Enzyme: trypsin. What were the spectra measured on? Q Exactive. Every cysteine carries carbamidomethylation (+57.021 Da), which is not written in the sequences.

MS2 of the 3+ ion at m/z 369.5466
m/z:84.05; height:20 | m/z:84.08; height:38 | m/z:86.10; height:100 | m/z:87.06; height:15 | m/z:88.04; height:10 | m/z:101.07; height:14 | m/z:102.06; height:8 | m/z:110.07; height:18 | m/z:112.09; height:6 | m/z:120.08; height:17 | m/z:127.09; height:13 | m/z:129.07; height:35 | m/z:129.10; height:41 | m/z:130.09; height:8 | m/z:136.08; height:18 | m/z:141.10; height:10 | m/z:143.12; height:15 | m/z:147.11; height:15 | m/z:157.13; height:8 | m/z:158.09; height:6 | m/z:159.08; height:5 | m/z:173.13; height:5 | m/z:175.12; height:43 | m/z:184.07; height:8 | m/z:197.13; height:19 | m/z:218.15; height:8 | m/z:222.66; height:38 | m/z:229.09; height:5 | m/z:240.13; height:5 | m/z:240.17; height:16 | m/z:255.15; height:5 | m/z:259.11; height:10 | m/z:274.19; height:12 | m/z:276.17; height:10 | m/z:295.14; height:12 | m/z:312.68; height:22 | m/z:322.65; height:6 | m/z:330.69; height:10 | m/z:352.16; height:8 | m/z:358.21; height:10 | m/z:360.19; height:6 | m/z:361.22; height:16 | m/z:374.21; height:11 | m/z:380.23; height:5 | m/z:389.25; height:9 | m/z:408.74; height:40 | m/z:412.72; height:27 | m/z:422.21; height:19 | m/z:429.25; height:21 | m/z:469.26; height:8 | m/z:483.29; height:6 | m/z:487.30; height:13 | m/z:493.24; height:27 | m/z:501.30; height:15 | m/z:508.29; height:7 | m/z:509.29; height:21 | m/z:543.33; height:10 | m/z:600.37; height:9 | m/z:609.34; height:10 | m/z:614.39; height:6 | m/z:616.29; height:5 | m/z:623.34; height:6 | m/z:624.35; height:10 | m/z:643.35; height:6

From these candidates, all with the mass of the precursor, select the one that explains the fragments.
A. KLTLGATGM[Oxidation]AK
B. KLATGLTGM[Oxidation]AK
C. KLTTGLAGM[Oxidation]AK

C fits best. Matched b and y ions per candidate: 3 for A, 3 for B and 6 for C.

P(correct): 99%
Matched peaks:
immonium K-NH3 84.08
immonium L/I 86.10
y1-H2O 129.10
y1-NH3 130.09
y1 147.11
y2 218.15
y4-CH4SO 358.21
y4 422.21
y5-CH4SO 429.25
b5-H2O 483.29
y5 493.24
b5 501.30
b6 614.39